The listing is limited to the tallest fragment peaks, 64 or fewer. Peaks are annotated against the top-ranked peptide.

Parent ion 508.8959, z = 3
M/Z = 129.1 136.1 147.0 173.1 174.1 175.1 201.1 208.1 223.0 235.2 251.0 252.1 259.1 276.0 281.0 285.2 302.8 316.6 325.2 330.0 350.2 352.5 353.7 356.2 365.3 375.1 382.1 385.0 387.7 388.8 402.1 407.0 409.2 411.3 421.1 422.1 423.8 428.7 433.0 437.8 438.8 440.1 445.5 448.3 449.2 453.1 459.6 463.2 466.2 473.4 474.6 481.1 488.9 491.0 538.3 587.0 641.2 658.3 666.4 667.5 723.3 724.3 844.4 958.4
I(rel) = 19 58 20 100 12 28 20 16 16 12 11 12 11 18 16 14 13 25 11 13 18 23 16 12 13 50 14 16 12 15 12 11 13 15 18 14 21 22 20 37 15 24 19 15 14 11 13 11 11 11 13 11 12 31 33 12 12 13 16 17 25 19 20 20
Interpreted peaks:
136.1: Imm-Y
173.1: a2
175.1: y1
201.1: b2
259.1: y2-NH3
276.0: y2
375.1: y3
538.3: y4 or b5
666.4: y6
723.3: y7
Call: SLYSSS[Phospho]PGGAYVTR
Confidence in the match: likely
Other candidates: SLYSS[Phospho]SPGGAYVTR (unlikely); SLYS[Phospho]SSPGGAYVTR (unlikely)
Localization is not certain.
Protein: Vimentin (Vim, P20152) | Species: Mus musculus

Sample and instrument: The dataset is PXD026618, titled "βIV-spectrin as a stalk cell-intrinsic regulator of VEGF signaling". The biological material was derived from Mus musculus. Experimental condition: material: endothelial cells; extract: phosphopeptide enrichment, Fe-NTA. Recorded on Orbitrap Fusion Lumos. Expect fragment mass errors of up to 0.5 m/z.